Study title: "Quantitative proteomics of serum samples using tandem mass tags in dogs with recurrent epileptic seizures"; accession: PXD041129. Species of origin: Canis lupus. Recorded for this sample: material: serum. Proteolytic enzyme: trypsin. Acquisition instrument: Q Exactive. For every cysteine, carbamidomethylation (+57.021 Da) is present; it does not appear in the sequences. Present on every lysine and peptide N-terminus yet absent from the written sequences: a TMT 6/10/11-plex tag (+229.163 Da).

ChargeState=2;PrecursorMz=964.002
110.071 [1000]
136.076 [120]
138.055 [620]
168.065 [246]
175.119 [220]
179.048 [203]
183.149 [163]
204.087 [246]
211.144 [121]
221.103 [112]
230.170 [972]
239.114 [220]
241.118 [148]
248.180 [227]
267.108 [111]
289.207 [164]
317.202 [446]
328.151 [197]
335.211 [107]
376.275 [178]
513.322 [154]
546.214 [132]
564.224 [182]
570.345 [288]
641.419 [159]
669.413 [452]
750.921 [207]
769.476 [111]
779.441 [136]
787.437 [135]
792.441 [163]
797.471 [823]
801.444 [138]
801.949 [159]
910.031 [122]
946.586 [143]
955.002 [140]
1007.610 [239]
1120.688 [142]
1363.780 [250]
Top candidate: SPVGVQPILNEHTFC (high, 99%)
PTMs: only the fixed ones
Theoretical neutral mass: 1925.9872 Da
Share of listed intensity explained: 72%
Measured neutral mass: 1925.989 Da
Peaks accounted for:
- 110.07: Imm-H
- 179.05: y1
- 183.15: internal PI-CO
- 211.14: internal PI
- 221.10: internal HT-H2O
- 230.17: whole tag
- 239.11: internal HT
- 267.11: internal EH
- 289.21: a1
- 317.20: b1
- 513.32: b3
- 546.21: y4-H2O
- 564.22: y4
- 570.35: b4
- 641.42: a5
- 669.41: b5
- 750.92: b12++
- 769.48: a6
- 792.44: b13-H2O++
- 797.47: b6
- 801.44: b13++
- 801.95: b13++ isotope
- 955.00: precursor-H2O++
- 1007.61: b8
- 1120.69: b9
- 1363.78: b11